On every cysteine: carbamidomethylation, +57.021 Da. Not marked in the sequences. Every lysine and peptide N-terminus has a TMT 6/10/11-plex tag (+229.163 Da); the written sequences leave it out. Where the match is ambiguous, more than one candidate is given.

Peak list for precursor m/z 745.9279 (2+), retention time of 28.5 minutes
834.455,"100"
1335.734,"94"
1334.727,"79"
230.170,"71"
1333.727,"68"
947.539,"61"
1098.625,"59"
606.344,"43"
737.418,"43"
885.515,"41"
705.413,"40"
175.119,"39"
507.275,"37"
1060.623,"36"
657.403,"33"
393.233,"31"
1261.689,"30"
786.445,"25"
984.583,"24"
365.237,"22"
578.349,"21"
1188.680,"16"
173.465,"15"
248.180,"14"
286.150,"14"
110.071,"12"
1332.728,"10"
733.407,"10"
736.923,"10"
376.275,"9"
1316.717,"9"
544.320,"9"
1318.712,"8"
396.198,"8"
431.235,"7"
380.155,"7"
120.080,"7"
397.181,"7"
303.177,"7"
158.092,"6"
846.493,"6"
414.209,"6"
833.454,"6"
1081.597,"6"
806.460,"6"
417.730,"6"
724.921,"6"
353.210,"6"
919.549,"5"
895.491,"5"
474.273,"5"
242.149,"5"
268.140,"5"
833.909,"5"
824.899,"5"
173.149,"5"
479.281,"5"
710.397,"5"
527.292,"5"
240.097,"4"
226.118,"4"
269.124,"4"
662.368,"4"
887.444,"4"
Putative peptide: YNVVEILQQR [secure, 99%]
PTMs: only the fixed ones; Monoisotopic mass: 1489.8456 Da; Share of listed intensity explained: 64%; Backbone bonds with an ion: 9 of 9; From protein: Plasma membrane ATPase (CTHT_0008510, G0S027); Location: 613-622; Organism: Chaetomium thermophilum; Precursor neutral mass: 1489.841 Da
Ions assigned:
| m/z | ion |
|---|---|
| 175.12 | y1 |
| 303.18 | y2 |
| 431.24 | y3 |
| 544.32 | y4 |
| 657.40 | y5 |
| 786.45 | y6 |
| 885.52 | y7 |
| 984.58 | y8 |
| 1098.63 | y9 |
| 393.23 | b1 |
| 507.28 | b2 |
| 606.34 | b3 |
| 705.41 | b4 |
| 834.46 | b5 |
| 947.54 | b6 |
| 1060.62 | b7 |
| 1188.68 | b8 |
| 158.09 | y1-NH3 |
| 286.15 | y2-NH3 |
| 414.21 | y3-NH3 |
| 527.29 | y4-NH3 |
| 1081.60 | y9-NH3 |
| 365.24 | a1 |
| 479.28 | a2 |
| 578.35 | a3 |
| 806.46 | a5 |
| 919.55 | a6 |
| 736.92 | prec-H2O(2+) |
| 737.42 | prec-NH3(2+) |
| 242.15 | internal LQ |
| 230.17 | intact tag |

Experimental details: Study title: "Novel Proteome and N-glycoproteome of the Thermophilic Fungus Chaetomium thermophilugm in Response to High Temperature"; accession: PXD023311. The sample comes from Thermochaetoides thermophila. Recorded for this sample: strain: CGMCC 3.17990; material: mycelium; medium: CCM medium; time: 3 days growth; temperature: 30, 50 and 55 °C mixed in one TMT set; fraction: 2. The peptides result from digestion with trypsin. The peptide ions were fragmented by HCD; the mass spectrometer was Q Exactive Plus.